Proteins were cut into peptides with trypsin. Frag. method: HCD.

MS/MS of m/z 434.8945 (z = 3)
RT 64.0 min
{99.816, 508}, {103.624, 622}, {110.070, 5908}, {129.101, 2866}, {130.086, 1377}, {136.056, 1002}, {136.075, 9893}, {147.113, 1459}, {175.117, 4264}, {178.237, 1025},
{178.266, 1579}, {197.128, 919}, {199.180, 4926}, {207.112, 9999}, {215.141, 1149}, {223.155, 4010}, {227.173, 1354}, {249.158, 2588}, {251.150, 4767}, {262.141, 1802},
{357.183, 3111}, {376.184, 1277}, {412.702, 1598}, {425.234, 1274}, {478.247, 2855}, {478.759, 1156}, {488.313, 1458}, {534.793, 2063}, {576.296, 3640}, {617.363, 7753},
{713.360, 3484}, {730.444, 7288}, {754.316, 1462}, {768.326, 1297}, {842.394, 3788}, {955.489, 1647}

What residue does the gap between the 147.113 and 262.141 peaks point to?
That is a gap of 115.028, so it matches aspartate (D) (residue mass 115.027).

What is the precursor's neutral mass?
Multiplying (m/z − 1.00728) by 3 gives a neutral mass of 1301.662 Da.

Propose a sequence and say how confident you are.
AYIIEHSINDK
Assignment confidence: 99%

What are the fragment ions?
147.113 = y1 +K, 262.141 = y2 +D, 376.184 = y3 +N, 576.296 = y5 +SI, 713.360 = y6 +H, 357.183 = y6 2+, 842.394 = y7 +E, 955.489 = y8 +I, 478.247 = y8 2+, 534.793 = y9 2+ +I, 130.086 = y1-NH3, 412.702 = y7-H2O 2+, 207.112 = a2, 110.070 = imm(H), 136.075 = imm(Y)